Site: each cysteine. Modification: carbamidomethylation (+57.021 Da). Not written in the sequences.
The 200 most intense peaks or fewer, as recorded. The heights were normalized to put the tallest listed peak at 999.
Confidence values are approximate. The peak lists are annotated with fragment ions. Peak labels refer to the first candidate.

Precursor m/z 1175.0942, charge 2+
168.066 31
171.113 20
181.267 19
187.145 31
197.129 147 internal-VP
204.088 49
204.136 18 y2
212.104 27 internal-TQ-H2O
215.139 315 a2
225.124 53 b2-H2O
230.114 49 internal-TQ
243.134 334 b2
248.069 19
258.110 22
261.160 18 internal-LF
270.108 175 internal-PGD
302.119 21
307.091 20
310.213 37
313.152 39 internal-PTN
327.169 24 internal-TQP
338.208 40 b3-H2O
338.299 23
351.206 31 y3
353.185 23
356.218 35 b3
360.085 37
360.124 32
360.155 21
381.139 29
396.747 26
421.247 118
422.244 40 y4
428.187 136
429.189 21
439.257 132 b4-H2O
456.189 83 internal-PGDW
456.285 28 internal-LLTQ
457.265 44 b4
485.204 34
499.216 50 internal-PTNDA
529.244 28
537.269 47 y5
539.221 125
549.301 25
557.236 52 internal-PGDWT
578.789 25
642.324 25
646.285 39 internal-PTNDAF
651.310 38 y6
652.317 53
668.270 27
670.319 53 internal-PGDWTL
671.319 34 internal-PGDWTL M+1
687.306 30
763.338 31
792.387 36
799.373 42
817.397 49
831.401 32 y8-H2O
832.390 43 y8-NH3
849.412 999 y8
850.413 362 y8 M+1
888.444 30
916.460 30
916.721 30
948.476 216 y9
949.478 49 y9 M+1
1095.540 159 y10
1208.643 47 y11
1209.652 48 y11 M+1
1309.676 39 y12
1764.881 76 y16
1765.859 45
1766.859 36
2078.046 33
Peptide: ELLTQPGDWTLFVPTNDAFKG
Confidence: 0.99
Next best: nothing close
Modifications: none
Chemical formula: C109H161N25O33
Monoisotopic mass: 2348.1689 Da
Error: +2.1 ppm
Bond coverage: 14 of 20
Protein's organism: Homo sapiens
Measured neutral mass: 2348.174 Da

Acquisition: Source organism: Homo sapiens. Sample conditions: material: lymph node metastasis tissue; clinical group: metastatic melanoma; extract: tryptic peptides, SCX fractionated; method: nano-LC C18, Q Exactive top10 DDA; fraction: SCX fraction 500 mM KCl. Spectra were acquired by HCD fragmentation.